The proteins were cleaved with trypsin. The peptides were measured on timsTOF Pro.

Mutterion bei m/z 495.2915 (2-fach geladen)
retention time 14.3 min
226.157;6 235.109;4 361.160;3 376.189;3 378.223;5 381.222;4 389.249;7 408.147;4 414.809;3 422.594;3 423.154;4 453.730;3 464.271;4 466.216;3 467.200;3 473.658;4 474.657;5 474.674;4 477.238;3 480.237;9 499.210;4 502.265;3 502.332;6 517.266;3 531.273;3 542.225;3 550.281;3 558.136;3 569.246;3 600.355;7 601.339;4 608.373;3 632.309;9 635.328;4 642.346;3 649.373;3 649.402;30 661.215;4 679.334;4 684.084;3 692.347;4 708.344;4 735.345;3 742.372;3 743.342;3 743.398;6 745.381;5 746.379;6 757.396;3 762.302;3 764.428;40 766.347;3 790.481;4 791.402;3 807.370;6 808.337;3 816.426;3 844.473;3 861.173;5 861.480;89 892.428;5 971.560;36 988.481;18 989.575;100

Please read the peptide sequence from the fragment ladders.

For precursor m/z 495.2915 and charge 2+: neutral mass 988.568 Da.

y series, read from the C-terminus, starting from water plus a proton (19.018):
y 389.249: +370.231 = a gap, left open
y 502.332: +113.083 = L/I
y 649.402: +147.070 = F
y 764.428: +115.026 = D
y 861.480: +97.052 = P
The last y ion falls 128.10 short of MH+, which corresponds to K

b ions: N-terminus first, starting mass one proton (1.007):
b2 226.157: +225.150 = a gap that could be K + P
b 601.339: +375.182 = a gap, left open
Step from the final b ion to the whole peptide (MH+ - H2O): 370.23 = a gap, left open

Reading, N- to C-terminus: KPDFL[370.231] (unresolved stretches are given as masses). L = Leu or Ile.

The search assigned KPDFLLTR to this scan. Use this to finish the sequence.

Gap 370.231 -> LTR (370.233)
Whole peptide: calculated 988.571 Da, measured 988.568.

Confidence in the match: high, 98%
Ion assignments:
- 226.157: b2
- 389.249: y3
- 502.332: y4
- 601.339: b5
- 649.402: y5
- 764.428: y6
- 861.480: y7
- 989.575: precursor